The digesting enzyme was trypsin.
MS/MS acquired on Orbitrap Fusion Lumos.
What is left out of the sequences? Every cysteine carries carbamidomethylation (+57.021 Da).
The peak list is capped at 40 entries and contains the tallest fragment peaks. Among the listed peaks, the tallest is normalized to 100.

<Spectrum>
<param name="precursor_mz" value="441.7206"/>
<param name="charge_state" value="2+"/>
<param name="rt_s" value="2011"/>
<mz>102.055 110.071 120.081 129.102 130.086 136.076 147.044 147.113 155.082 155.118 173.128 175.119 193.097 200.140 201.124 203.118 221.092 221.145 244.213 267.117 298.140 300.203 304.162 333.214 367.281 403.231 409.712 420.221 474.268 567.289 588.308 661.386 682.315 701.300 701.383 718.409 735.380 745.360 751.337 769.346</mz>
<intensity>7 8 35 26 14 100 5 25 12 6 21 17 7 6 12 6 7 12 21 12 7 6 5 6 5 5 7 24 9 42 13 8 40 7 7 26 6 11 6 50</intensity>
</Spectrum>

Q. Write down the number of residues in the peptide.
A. 8 amino acid residues.

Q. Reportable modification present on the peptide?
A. None.

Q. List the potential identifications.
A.
1. LSDFGTSR (98%)

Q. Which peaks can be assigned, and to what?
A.
  769.346 y7+
  567.289 y5+
  682.315 y6+
  120.081 Imm-F
  420.221 y4+
  173.128 a2+
  175.119 y1+
  201.124 b2+
  298.140 b3-H2O+
  751.337 y7-H2O+
Likely co-fragmented peptide: M(ox)FNAVER/2 at m/z 441.71, with y2+ 304.162, y3+ 403.231, y4+ 474.268, y5+ 588.308, y6+ 735.380